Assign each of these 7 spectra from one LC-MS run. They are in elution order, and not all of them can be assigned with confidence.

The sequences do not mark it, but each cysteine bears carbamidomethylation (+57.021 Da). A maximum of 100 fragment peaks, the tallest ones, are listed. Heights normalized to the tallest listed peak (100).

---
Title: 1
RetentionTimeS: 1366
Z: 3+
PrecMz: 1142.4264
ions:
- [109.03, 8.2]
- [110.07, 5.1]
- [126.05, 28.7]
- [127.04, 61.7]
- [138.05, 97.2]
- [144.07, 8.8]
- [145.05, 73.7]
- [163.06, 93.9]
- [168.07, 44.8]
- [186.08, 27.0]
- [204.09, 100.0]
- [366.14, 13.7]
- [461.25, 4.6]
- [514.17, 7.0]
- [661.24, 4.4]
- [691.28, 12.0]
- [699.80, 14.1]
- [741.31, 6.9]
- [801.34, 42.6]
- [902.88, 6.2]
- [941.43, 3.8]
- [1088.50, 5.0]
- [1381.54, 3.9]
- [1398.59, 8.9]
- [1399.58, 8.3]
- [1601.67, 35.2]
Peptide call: SECHFYN(+2026.69)GTQR (90%)
Modifications: an N-glycan of composition HexNAc2Hex10 on N7
Error: -2.3 ppm
Share of listed intensity explained: 58%
Precursor neutral mass: 3424.257 Da
Interpreted peaks:
| m/z | ion |
|---|---|
| 461.25 | y4 |
| 514.17 | b4 |
| 661.24 | b5 |
| 138.05 | HexNAc fragment |
| 144.07 | HexNAc fragment |
| 168.07 | HexNAc-2H2O |
| 186.08 | HexNAc-H2O |
| 204.09 | HexNAc |
| 366.14 | HexHexNAc |
| 699.80 | Y0++ |
| 801.34 | Y1++ |
| 902.88 | Y2++ |
| 1398.59 | Y0 |
| 1601.67 | Y1 |
| 110.07 | H immonium |

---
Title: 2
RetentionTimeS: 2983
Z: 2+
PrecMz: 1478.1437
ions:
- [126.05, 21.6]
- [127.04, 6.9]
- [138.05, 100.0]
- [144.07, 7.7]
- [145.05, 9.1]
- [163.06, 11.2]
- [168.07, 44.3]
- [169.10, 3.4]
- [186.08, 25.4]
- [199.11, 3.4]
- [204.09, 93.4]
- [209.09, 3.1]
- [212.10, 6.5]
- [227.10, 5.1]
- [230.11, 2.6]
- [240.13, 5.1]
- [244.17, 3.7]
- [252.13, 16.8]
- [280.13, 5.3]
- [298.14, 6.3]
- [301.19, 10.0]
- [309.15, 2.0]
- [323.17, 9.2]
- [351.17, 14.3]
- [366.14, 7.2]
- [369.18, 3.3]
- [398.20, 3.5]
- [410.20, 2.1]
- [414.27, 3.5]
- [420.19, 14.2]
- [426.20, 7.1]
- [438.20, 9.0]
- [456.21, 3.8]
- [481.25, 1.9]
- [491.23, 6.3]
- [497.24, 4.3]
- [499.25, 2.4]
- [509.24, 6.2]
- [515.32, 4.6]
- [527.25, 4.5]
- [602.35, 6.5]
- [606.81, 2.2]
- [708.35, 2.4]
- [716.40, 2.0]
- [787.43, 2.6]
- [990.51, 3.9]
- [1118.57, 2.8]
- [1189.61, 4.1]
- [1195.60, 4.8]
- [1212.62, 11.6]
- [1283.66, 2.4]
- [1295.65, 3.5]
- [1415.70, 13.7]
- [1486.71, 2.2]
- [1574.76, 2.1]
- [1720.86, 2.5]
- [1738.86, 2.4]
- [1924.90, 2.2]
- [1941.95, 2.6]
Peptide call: EPAASAPEAQAN(+1216.42)STLGPK (90%)
Modifications: an N-glycan of composition HexNAc2Hex5 on N12
Error: -1.1 ppm
Share of listed intensity explained: 76%
Protein's organism: Mus musculus
Precursor neutral mass: 2954.273 Da
Interpreted peaks:
| m/z | ion |
|---|---|
| 244.17 | y2 |
| 301.19 | y3 |
| 414.27 | y4 |
| 515.32 | y5 |
| 602.35 | y6 |
| 787.43 | y8 |
| 1212.62 | y12 |
| 606.81 | y12++ |
| 1283.66 | y13 |
| 227.10 | b2 |
| 298.14 | b3 |
| 369.18 | b4 |
| 456.21 | b5 |
| 527.25 | b6 |
| 1195.60 | y12-NH3 |
| 209.09 | b2-H2O |
| 280.13 | b3-H2O |
| 351.17 | b4-H2O |
| 438.20 | b5-H2O |
| 509.24 | b6-H2O |
| 1574.76 | b17-H2O |
| 199.11 | a2 |
| 499.25 | a6 |
| 138.05 | HexNAc fragment |
| 144.07 | HexNAc fragment |
| 168.07 | HexNAc-2H2O |
| 186.08 | HexNAc-H2O |
| 204.09 | HexNAc |
| 366.14 | HexHexNAc |
| 1738.86 | Y0 |
| 1941.95 | Y1 |
| 169.10 | internal PA |
| 212.10 | internal AAS-H2O |
| 230.11 | internal AAS |
| 240.13 | internal PAA |
| 398.20 | internal PAASA |
| 426.20 | internal PEAQ |
| 497.24 | internal PEAQA |

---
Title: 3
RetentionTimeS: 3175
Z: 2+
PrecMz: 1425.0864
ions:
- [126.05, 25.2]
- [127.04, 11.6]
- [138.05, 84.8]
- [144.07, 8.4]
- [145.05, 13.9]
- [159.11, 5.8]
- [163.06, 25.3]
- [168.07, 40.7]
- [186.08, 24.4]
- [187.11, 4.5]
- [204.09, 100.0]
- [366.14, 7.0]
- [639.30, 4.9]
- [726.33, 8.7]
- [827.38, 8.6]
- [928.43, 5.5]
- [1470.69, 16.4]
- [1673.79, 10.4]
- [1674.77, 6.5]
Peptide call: no peptide assigned
Precursor neutral mass: 2848.158 Da

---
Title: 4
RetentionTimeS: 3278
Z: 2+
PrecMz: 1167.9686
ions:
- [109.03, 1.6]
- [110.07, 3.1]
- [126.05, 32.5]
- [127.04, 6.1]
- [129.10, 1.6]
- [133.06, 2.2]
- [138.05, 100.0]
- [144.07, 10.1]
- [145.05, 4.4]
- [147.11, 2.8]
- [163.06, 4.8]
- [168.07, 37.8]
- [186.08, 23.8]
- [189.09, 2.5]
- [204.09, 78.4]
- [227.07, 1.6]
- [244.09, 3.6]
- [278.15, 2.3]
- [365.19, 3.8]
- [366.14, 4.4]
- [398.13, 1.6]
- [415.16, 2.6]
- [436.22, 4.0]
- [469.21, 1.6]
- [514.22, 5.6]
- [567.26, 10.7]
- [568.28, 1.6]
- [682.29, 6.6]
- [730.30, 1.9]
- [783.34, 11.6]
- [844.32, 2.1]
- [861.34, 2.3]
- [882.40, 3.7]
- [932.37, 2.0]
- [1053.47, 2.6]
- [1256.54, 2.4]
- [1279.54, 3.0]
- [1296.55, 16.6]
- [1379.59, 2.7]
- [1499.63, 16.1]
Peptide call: DQGNVTDMASMK carrying about 1038 Da of N-glycan of unsettled composition (90%)
Precursor neutral mass: 2333.923 Da
Interpreted peaks:
| m/z | ion |
|---|---|
| 147.11 | y1 |
| 278.15 | y2 |
| 365.19 | y3 |
| 436.22 | y4 |
| 567.26 | y5 |
| 682.29 | y6 |
| 783.34 | y7 |
| 882.40 | y8 |
| 1053.47 | y10 |
| 244.09 | b2 |
| 415.16 | b4 |
| 514.22 | b5 |
| 730.30 | b7 |
| 861.34 | b8 |
| 932.37 | b9 |
| 129.10 | y1-H2O |
| 227.07 | b2-NH3 |
| 398.13 | b4-NH3 |
| 844.32 | b8-NH3 |
| 138.05 | HexNAc fragment |
| 144.07 | HexNAc fragment |
| 168.07 | HexNAc-2H2O |
| 186.08 | HexNAc-H2O |
| 204.09 | HexNAc |
| 366.14 | HexHexNAc |
| 1296.55 | Y0 |
| 1499.63 | Y1 |

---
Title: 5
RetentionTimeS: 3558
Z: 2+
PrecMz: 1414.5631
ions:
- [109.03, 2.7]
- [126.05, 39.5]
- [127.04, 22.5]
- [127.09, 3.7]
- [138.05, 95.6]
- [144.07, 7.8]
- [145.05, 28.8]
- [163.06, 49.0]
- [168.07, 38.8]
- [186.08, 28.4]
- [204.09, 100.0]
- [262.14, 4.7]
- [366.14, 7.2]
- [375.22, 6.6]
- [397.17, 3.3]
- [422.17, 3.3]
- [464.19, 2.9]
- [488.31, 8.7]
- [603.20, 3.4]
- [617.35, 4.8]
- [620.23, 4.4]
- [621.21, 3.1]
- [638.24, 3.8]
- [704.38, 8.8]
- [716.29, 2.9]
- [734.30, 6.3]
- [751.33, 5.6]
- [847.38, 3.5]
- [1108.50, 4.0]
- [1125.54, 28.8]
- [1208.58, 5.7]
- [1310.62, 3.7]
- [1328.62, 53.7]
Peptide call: GSN(+1702.58)YSEILDK (90%)
Modifications: an N-glycan of composition HexNAc2Hex8 on N3
Error: -1.6 ppm
Share of listed intensity explained: 71%
Protein's organism: Mus musculus
Precursor neutral mass: 2827.112 Da
Interpreted peaks:
| m/z | ion |
|---|---|
| 262.14 | y2 |
| 375.22 | y3 |
| 488.31 | y4 |
| 617.35 | y5 |
| 704.38 | y6 |
| 422.17 | b4 |
| 638.24 | b6 |
| 751.33 | b7 |
| 620.23 | b6-H2O |
| 621.21 | b6-NH3 |
| 734.30 | b7-NH3 |
| 847.38 | b8-NH3 |
| 138.05 | HexNAc fragment |
| 144.07 | HexNAc fragment |
| 168.07 | HexNAc-2H2O |
| 186.08 | HexNAc-H2O |
| 204.09 | HexNAc |
| 366.14 | HexHexNAc |
| 1125.54 | Y0 |
| 1328.62 | Y1 |

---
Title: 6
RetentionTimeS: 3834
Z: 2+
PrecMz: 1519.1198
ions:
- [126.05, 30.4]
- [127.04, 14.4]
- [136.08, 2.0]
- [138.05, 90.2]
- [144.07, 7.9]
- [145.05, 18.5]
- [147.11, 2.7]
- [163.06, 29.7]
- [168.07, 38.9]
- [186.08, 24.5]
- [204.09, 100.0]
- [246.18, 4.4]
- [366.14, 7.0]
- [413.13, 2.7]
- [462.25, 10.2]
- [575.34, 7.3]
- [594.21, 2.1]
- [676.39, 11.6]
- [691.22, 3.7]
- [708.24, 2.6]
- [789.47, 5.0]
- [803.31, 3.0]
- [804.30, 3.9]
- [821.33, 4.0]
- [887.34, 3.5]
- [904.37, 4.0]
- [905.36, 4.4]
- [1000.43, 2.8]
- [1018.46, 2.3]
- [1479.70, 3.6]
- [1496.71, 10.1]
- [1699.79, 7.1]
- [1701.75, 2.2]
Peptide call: EADDYN(+1540.53)LTISEVK (90%)
Modifications: an N-glycan of composition HexNAc2Hex7 on N6
Error: -2.5 ppm
Share of listed intensity explained: 77%
Protein's organism: Mus musculus
Precursor neutral mass: 3036.225 Da
Interpreted peaks:
| m/z | ion |
|---|---|
| 147.11 | y1 |
| 246.18 | y2 |
| 462.25 | y4 |
| 575.34 | y5 |
| 676.39 | y6 |
| 789.47 | y7 |
| 594.21 | b5 |
| 708.24 | b6 |
| 821.33 | b7 |
| 413.13 | b4-H2O |
| 691.22 | b6-NH3 |
| 803.31 | b7-H2O |
| 804.30 | b7-NH3 |
| 904.37 | b8-H2O |
| 905.36 | b8-NH3 |
| 138.05 | HexNAc fragment |
| 144.07 | HexNAc fragment |
| 168.07 | HexNAc-2H2O |
| 186.08 | HexNAc-H2O |
| 204.09 | HexNAc |
| 366.14 | HexHexNAc |
| 1496.71 | Y0 |
| 1699.79 | Y1 |
| 136.08 | Y immonium |

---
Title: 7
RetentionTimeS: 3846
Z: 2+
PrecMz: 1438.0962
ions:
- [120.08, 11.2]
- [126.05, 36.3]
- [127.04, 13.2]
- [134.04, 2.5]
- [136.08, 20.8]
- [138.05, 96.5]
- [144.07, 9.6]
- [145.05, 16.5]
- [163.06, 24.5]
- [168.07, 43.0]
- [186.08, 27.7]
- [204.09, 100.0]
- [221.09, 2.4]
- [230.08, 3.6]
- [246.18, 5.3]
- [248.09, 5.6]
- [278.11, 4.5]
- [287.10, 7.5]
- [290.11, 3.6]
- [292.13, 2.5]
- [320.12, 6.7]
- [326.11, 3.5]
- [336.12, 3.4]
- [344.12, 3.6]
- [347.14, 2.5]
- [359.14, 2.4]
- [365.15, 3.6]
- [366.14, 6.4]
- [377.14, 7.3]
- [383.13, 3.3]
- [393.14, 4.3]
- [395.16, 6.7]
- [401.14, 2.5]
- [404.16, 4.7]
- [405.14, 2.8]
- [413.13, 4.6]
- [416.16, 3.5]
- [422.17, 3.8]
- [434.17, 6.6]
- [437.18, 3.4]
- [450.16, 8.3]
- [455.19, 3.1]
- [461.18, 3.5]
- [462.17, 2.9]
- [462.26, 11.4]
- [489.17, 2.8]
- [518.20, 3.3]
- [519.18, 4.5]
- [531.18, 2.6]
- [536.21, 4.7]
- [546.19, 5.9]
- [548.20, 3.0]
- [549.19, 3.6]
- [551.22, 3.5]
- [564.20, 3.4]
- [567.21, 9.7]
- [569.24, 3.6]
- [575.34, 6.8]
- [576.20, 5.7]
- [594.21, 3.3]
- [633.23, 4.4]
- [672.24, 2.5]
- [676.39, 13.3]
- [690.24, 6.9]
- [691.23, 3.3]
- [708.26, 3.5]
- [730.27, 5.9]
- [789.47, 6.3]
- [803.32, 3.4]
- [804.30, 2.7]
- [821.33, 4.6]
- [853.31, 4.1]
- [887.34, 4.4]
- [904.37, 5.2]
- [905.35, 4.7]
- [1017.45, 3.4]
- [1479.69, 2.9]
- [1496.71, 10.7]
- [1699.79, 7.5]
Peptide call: EADDYN(+1378.48)LTISEVK (90%)
Modifications: an N-glycan of composition HexNAc2Hex6 on N6
Error: -0.7 ppm
Share of listed intensity explained: 58%
Protein's organism: Mus musculus
Precursor neutral mass: 2874.178 Da
Interpreted peaks:
| m/z | ion |
|---|---|
| 246.18 | y2 |
| 462.26 | y4 |
| 575.34 | y5 |
| 676.39 | y6 |
| 789.47 | y7 |
| 594.21 | b5 |
| 821.33 | b7 |
| 413.13 | b4-H2O |
| 576.20 | b5-H2O |
| 691.23 | b6-NH3 |
| 803.32 | b7-H2O |
| 804.30 | b7-NH3 |
| 904.37 | b8-H2O |
| 905.35 | b8-NH3 |
| 1017.45 | b9-H2O |
| 138.05 | HexNAc fragment |
| 144.07 | HexNAc fragment |
| 168.07 | HexNAc-2H2O |
| 186.08 | HexNAc-H2O |
| 204.09 | HexNAc |
| 366.14 | HexHexNAc |
| 1496.71 | Y0 |
| 1699.79 | Y1 |
| 278.11 | internal YN |
| 393.14 | internal DYN |
| 136.08 | Y immonium |

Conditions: This one is from Mus musculus. The sample: material: stomach. The proteins underwent trypsin digestion. The instrument was LTQ Orbitrap Velos.